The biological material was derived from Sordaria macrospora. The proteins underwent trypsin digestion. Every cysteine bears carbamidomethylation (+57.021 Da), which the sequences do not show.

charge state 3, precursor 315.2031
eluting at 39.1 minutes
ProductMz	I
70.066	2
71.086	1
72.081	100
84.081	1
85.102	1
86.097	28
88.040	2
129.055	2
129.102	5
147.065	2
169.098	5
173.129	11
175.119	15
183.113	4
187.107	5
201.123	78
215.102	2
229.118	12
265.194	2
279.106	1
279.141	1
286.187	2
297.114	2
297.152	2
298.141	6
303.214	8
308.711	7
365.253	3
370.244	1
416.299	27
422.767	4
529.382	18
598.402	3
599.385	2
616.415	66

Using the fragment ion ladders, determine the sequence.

The precursor at m/z 315.2031 with charge 3+ has a neutral mass of 942.587 Da.

Reading from the C-terminal end, the y series starts at water plus a proton (19.018):
y1 175.119: +156.101 = R
y2 303.214: +128.095 = K
y3 416.299: +113.085 = L/I
y4 529.382: +113.083 = L/I
y5 616.415: +87.033 = S
Delta mass, final y ion to intact peptide (MH+): 327.18 = a stretch that the mass alone does not identify

Result: <gap 327.18>SLLKR, incomplete where a mass is shown. L = Leu or Ile.

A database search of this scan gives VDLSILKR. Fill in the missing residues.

Gap 327.18 -> VDL (327.179)
Calculated mass 942.586 Da; observed 942.587 Da.

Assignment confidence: almost certain, 99%
Explained peaks: V immonium (72.081) | K-NH3 immonium (84.081) | L/I immonium (86.097) | D immonium (88.040) | int LS-CO (173.129) | y1 (175.119) | int LS-H2O (183.113) | a2 (187.107) | int LS (201.123) | b2 (215.102) | int DL (229.118) | y4++ (265.194) | y2-NH3 (286.187) | y2 (303.214) | y5++ (308.711) | y6++ (365.253) | y3 (416.299) | y7++ (422.767) | y4 (529.382) | y5-H2O (598.402) | y5-NH3 (599.385) | y5 (616.415)